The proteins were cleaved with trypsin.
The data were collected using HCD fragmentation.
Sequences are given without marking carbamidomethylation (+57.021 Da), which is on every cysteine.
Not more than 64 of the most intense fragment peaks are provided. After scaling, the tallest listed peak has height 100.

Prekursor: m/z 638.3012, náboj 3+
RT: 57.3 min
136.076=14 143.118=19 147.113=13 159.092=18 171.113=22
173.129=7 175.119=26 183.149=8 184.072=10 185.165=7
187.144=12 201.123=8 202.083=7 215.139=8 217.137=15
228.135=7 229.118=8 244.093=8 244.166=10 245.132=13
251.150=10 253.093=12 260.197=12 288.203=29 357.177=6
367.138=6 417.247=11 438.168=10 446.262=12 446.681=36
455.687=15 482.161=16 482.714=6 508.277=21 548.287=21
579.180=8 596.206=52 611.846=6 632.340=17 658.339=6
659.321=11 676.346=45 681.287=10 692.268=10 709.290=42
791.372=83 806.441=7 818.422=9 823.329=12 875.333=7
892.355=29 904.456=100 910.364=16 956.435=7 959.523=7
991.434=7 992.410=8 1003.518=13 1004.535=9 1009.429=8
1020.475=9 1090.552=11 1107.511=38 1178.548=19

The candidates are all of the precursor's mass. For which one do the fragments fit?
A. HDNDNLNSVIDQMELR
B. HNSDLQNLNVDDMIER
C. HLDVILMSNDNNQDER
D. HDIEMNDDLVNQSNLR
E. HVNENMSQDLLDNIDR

HDNDNLNSVIDQMELR, labeled A. b and y ions that find a matching peak: 19 for A, 4 for B, 2 for C, 3 for D and 1 for E.

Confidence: confident, 99%
Peak assignments: 175.119 is y1, 288.203 is y2, 417.247 is y3, 548.287 is y4, 676.346 is y5, 791.372 is y6, 904.456 is y7, 1003.518 is y8, 1090.552 is y9, 253.093 is b2, 367.138 is b3, 184.072 is b3++, 482.161 is b4, 596.206 is b5, 709.290 is b6, 823.329 is b7, 910.364 is b8, 455.687 is b8++, 1009.429 is b9, 658.339 is y5-H2O, 659.321 is y5-NH3, 579.180 is b5-NH3, 692.268 is b6-NH3, 892.355 is b8-H2O, 446.681 is b8-H2O++, 992.410 is b9-NH3, 201.123 is int. ID-CO, 202.083 is int. NS, 228.135 is int. NL, 229.118 is int. ID, 244.093 is int. DQ, 357.177 is int. IDQ